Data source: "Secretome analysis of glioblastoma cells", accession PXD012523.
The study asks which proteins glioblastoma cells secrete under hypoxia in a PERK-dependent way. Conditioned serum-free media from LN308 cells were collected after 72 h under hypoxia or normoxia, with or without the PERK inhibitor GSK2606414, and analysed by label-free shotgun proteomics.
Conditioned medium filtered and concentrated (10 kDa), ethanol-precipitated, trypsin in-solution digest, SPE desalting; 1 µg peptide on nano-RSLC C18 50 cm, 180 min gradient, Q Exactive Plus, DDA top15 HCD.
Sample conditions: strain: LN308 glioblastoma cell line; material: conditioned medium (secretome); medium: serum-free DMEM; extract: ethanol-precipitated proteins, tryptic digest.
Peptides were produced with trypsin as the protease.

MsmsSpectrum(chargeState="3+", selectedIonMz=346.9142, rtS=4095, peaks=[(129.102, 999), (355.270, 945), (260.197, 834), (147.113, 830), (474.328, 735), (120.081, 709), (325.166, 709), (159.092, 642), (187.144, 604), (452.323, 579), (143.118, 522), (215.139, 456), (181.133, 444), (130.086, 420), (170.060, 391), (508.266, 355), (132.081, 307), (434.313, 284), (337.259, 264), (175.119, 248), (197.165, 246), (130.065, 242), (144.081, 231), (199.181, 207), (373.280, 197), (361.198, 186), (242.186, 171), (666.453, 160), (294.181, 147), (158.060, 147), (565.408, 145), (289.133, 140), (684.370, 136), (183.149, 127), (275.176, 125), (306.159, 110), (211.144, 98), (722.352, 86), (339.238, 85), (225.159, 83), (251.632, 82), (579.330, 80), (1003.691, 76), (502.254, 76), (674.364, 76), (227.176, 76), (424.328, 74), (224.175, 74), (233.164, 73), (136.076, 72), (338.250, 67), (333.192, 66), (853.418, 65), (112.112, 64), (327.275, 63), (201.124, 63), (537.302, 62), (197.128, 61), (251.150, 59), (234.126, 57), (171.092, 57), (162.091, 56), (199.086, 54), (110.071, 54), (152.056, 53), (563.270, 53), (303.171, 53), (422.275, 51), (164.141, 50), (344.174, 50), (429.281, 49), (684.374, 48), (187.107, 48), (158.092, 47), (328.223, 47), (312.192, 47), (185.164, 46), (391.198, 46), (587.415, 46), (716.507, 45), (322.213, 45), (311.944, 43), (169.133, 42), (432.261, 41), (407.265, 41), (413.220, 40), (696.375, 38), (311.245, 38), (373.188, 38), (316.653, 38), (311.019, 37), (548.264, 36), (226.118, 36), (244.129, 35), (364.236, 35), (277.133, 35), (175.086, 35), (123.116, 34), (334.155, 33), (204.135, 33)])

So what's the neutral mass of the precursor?
1037.721 Da, the result of (m/z minus 1.00728) times 3.

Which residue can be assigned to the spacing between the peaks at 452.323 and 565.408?
A residue mass of 113.084, that of leucine or isoleucine (L/I), matches the observed gap of 113.085.

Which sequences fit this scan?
{"KLIPITIIK": "99%"}

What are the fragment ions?
mz,ion
129.102,y1-H2O
130.086,y1-NH3
147.113,y1
169.133,b3-H2O(2+)
187.144,y3(2+)
224.175,b2-H2O
225.159,b2-NH3
242.186,b2
260.197,y2
294.181,int(PIT-H2O)
312.192,int(PIT)
327.275,a3
328.223,int(ITI)
337.259,b3-H2O
355.270,b3
373.280,y3
424.328,a4
434.313,b4-H2O
452.323,b4
474.328,y4
565.408,b5
587.415,y5
666.453,b6